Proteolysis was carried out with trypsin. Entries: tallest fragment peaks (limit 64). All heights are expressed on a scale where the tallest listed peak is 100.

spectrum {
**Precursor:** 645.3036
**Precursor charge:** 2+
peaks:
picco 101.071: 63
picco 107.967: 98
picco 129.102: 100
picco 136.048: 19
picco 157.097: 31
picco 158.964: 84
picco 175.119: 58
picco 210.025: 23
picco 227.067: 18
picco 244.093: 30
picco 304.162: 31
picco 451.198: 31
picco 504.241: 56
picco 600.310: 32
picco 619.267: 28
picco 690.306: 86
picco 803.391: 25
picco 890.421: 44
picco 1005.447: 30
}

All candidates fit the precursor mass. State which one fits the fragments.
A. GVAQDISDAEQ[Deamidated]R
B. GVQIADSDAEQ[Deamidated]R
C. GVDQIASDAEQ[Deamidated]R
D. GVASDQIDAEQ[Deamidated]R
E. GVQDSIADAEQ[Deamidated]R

E, namely GVQDSIADAEQ[Deamidated]R. b and y ions that find a matching peak: 5 for A, 6 for B, 6 for C, 5 for D and 9 for E.

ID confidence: secure, 99%
Peak assignments: y1+ (175.119); y2+ (304.162); y4+ (504.241); y5+ (619.267); y6+ (690.306); y7+ (803.391); y8+ (890.421); y9+ (1005.447); b2+ (157.097); a2+ (129.102); QD internal (244.093); Imm-Q (101.071)